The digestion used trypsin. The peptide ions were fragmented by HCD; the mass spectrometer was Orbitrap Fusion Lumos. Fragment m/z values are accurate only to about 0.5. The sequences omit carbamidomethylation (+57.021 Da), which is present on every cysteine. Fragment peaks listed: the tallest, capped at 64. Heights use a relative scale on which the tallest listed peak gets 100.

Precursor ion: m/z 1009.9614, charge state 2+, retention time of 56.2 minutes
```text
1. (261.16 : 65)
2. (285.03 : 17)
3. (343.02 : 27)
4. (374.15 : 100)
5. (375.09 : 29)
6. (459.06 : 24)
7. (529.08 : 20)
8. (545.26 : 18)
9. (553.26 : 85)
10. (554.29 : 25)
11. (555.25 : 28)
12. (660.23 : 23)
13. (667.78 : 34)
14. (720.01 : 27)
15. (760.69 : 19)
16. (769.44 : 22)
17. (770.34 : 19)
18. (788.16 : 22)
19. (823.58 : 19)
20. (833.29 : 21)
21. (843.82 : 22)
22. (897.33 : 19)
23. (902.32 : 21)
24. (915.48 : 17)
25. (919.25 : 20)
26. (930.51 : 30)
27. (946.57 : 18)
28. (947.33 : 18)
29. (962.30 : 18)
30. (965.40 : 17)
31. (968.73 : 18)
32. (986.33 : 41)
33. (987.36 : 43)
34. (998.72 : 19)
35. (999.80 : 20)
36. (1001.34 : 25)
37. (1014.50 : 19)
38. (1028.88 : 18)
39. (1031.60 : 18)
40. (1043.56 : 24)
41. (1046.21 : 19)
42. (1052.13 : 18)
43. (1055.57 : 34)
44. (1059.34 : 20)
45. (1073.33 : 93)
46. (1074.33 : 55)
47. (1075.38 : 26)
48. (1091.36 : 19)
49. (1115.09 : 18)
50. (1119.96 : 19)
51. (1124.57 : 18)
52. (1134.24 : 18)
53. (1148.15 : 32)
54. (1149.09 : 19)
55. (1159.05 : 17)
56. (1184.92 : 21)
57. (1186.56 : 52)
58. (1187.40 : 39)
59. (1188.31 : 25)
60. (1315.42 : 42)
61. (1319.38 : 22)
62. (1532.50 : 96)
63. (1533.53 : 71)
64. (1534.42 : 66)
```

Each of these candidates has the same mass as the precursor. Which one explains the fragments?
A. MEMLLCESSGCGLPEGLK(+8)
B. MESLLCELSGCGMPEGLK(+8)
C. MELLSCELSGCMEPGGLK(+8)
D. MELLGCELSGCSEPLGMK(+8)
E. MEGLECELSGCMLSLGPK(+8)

D, i.e. MELLGCELSGCSEPLGMK(+8). The b and y ions that match come to 1 for A, 2 for B, 5 for C, 13 for D and 4 for E.

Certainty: 0.99
Annotated peaks:
ion	m/z
b2	261.16
y3	343.02
b3	374.15
b3+i	375.09
a4	459.06
y5	553.26
y5+i	554.29
y7	769.44
y15(2+)	823.58
b7	833.29
b8	946.57
y9	986.33
y10	1073.33
y10+i	1074.33
y11	1186.56
y11+i	1187.40
y12	1315.42
b12-H2O	1319.38
y14	1532.50
y14+i	1533.53